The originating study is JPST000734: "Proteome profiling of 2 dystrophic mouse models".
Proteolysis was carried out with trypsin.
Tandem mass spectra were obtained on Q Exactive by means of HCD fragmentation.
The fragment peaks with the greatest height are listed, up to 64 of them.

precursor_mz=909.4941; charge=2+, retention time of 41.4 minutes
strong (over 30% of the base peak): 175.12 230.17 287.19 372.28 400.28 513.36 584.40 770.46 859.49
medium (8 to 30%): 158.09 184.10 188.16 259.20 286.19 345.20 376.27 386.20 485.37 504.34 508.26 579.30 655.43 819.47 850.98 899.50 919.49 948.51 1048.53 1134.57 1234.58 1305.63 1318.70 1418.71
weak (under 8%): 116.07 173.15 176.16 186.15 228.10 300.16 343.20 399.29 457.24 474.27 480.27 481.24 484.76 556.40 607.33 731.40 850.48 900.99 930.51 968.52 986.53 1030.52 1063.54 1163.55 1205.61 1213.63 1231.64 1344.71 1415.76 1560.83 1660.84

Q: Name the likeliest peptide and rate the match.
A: {"(tmt)-GILAADESTGSIAK(succ)R": "probable, 90%"}

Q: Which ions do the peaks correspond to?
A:
y1 +R: 175.12
y3 +AK(succ): 474.27
y6 +GSI: 731.40
y8 +ST: 919.49
y9 +E: 1048.53
y10 +D: 1163.55
y11 +A: 1234.58
y12 +A: 1305.63
y13 +L: 1418.71
b1 +(tmt)-G: 287.19
b2 +I: 400.28
b3 +L: 513.36
b4 +A: 584.40
b5 +A: 655.43
b6 +D: 770.46
b7 +E: 899.50
b8 +S: 986.53
b11 +TGS: 1231.64
b12 +I: 1344.71
b13 +A: 1415.76
y1-NH3: 158.09
y2-NH3: 386.20
y3-NH3: 457.24
y9-H2O: 1030.52
b8-H2O: 968.52
b11-H2O: 1213.63
a1: 259.20
a2: 372.28
a3: 485.37
a4: 556.40
p-NH3^2: 900.99
internal AK(succ): 300.16
cleaved tag: 230.17